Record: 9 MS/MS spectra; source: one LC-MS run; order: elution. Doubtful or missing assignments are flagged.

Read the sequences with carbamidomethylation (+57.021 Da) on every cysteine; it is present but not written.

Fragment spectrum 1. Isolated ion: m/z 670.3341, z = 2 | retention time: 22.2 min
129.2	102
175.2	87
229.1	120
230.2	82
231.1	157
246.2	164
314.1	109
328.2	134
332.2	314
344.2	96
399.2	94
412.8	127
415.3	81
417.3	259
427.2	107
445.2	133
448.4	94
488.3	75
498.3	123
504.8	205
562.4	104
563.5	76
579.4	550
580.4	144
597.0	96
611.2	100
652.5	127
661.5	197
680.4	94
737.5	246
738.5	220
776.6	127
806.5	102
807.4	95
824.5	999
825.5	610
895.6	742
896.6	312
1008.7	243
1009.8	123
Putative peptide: TN(deam)DLASGTPHVAR - 98%
Share of listed intensity explained: 80%
Ions assigned: 175.2 (y1), 246.2 (y2), 314.1 (b3-18), 328.2 (y3-17), 332.2 (b3), 412.8 (y8^2+), 417.3 (a4), 427.2 (b4-18), 445.2 (b4), 448.4 (y9^2+), 488.3 (a5), 498.3 (b5-18), 504.8 (y10^2+), 562.4 (y5-17 or y11^2+), 579.4 (y5), 580.4 (y5 isotope), 661.5 (p-18^2+), 680.4 (y6), 737.5 (y7), 806.5 (y8-18), 824.5 (y8), 825.5 (y8 isotope), 895.6 (y9), 896.6 (y9 isotope), 1008.7 (y10), 1009.8 (y10 isotope)

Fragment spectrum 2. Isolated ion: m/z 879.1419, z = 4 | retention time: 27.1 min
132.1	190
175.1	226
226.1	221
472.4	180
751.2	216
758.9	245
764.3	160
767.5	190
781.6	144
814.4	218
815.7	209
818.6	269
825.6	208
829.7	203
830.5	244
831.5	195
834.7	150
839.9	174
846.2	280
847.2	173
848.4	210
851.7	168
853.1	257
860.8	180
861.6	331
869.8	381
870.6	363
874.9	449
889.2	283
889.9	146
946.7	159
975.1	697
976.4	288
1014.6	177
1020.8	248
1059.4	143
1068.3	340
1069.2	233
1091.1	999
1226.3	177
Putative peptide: NQPLHTQKDGEEGEGDGGEANEDRGCSGDILAR isolated at M+2 - 90%
Share of listed intensity explained: 26%
Taxon: Toxoplasma gondii
Ions assigned: 175.1 (y1), 226.1 (b2-17), 472.4 (y4), 767.5 (y14^2+), 860.8 (y16^2+), 889.2 (y17^2+), 946.7 (y18^2+), 975.1 (y19^2+), 1020.8 (y29^3+), 1068.3 (y21^2+)

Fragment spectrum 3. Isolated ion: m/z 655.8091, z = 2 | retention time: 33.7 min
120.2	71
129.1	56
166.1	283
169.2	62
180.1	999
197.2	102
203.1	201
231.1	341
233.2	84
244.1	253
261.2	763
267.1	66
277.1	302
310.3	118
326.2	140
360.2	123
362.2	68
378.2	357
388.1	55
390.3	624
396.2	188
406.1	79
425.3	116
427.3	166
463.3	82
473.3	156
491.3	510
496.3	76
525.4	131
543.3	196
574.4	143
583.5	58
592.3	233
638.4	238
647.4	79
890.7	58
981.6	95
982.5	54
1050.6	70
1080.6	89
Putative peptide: TEVEDQIAN(deam)YK - 95%
Share of listed intensity explained: 26%
Taxon: Toxoplasma gondii
Ions assigned: 129.1 (y1-18), 203.1 (a2), 231.1 (b2), 310.3 (y2), 425.3 (y3), 491.3 (y8^2+), 496.3 (y4), 574.4 (b5), 592.3 (y5-17), 981.6 (y8), 982.5 (y8 isotope), 1080.6 (y9)

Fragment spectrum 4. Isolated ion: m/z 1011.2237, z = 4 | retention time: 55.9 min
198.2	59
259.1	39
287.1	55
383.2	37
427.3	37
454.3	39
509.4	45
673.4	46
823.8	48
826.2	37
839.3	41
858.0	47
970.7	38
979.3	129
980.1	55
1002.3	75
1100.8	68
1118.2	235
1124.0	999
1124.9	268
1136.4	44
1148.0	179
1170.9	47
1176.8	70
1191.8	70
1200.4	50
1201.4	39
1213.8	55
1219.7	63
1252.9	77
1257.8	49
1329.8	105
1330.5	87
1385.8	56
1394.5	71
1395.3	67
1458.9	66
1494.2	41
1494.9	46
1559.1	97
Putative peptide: GSAAVESAPGVEAQESGDQANEPVDRDGEGEWQVVTNKK isolated at M+1 - 70%; or GSAAVESAPGVEAQESGDQANEPVDRDGEGEWQVVTN(deam)KK - 5%; or GSAAVESAPGVEAQESGDQAN(deam)EPVDRDGEGEWQVVTNKK - 5%
Taxon: Toxoplasma gondii
Ions assigned, taking the likeliest candidate: 198.2 (b3-18), 259.1 (a4), 287.1 (b4), 673.4 (b8), 858.0 (y23^3+), 979.3 (y17^2+), 1100.8 (y19^2+), 1136.4 (y20^2+), 1200.4 (y21^2+), 1257.8 (y22^2+), 1329.8 (y24^2+), 1394.5 (y25^2+)

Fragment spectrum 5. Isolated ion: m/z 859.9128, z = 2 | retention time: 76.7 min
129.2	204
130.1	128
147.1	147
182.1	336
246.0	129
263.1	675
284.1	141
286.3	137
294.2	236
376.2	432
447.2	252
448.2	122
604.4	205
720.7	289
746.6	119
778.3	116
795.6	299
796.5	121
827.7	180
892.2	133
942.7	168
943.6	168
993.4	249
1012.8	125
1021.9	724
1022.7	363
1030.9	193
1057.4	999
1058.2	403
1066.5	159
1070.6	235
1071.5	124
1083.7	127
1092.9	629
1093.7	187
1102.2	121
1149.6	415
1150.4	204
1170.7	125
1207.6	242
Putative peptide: VGELLHWN(deam)GYTWDK - 65%
Ions assigned: 129.2 (a2 or y1-18), 147.1 (y1), 286.3 (b3), 604.4 (y9^2+), 1070.6 (y8), 1071.5 (y8 isotope), 1170.7 (b10), 1207.6 (y9)

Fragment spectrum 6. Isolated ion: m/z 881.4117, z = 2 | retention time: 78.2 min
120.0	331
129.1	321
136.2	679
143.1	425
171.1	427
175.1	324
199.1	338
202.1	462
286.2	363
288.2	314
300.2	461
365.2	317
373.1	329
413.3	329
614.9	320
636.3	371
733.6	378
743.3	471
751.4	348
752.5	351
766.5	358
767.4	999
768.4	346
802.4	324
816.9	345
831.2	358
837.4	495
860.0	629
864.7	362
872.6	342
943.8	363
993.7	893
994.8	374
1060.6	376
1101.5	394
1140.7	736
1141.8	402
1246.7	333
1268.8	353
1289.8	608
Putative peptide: NSYEQFLIN(deam)YANER - 50%; or NSYEQFLINYAN(deam)ER - 40%
These differ only in where the modification sits.
Taxon: Toxoplasma gondii
Ions assigned, taking the likeliest candidate: 120.0 (Imm-F), 136.2 (Imm-Y), 175.1 (y1), 202.1 (b2), 365.2 (b3), 751.4 (b6-18), 752.5 (b6-17), 767.4 (y6), 768.4 (y6 isotope), 872.6 (p-18^2+), 993.7 (y8), 994.8 (y8 isotope), 1140.7 (y9), 1141.8 (y9 isotope), 1268.8 (y10)

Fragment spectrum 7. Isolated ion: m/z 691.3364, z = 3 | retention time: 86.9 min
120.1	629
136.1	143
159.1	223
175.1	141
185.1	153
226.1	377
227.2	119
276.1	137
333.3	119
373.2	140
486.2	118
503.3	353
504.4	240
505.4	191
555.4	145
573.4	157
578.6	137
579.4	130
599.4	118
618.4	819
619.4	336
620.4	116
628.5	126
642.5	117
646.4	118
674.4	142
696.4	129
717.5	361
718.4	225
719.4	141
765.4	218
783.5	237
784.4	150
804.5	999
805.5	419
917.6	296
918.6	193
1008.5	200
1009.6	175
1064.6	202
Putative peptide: FQM(ox)SWSPQFLSVN(deam)GLASR - 98%
Share of listed intensity explained: 68%
Taxon: Toxoplasma gondii
Ions assigned: 120.1 (Imm-F), 159.1 (Imm-W), 175.1 (y1), 276.1 (b2), 333.3 (y3), 486.2 (y5-17), 503.3 (y5), 578.6 (b9^2+), 618.4 (y6), 619.4 (y6 isotope), 696.4 (b5), 717.5 (y7), 765.4 (b6-18), 783.5 (b6), 784.4 (b6 isotope), 804.5 (y8), 805.5 (y8 isotope), 917.6 (y9), 918.6 (y9 isotope), 1008.5 (b8), 1064.6 (y10)

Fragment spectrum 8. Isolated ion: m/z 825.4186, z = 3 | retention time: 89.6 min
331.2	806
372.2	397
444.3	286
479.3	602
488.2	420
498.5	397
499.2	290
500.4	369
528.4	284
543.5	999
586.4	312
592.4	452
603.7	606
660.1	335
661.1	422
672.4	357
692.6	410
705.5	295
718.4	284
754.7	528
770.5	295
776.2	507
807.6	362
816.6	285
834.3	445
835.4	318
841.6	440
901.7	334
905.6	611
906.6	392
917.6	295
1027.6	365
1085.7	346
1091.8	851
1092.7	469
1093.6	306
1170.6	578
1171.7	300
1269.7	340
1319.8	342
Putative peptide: unassigned

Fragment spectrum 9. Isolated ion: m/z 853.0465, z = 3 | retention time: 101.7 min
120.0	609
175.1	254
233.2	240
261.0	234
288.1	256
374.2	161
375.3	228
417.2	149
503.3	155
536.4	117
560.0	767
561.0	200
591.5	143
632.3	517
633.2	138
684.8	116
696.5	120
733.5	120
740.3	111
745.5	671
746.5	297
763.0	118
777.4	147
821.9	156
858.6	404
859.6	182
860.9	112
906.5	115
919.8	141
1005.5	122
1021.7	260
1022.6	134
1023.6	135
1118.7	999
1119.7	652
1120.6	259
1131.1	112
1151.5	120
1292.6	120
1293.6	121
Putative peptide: N(deam)GDESSADEVDDGFPYLLEQSIR - 95%
Share of listed intensity explained: 74%
Taxon: Toxoplasma gondii
Ions assigned: 120.0 (Imm-F), 175.1 (y1), 288.1 (b3 or y2), 375.3 (y3), 417.2 (b4), 503.3 (y4), 560.0 (y9^2+), 591.5 (b6), 632.3 (y5), 633.2 (y5 isotope), 745.5 (y6), 746.5 (y6 isotope), 777.4 (b8), 858.6 (y7), 859.6 (y7 isotope), 906.5 (b9), 1005.5 (b10), 1021.7 (y8), 1022.6 (y8 isotope), 1118.7 (y9), 1119.7 (y9 isotope), 1292.6 (b13), 1293.6 (b13 isotope)

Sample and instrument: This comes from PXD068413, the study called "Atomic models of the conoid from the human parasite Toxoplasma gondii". The sample was taken from Toxoplasma gondii. The peptides result from digestion with trypsin. Run on Orbitrap Eclipse. Fragment tolerance: 0.5 m/z.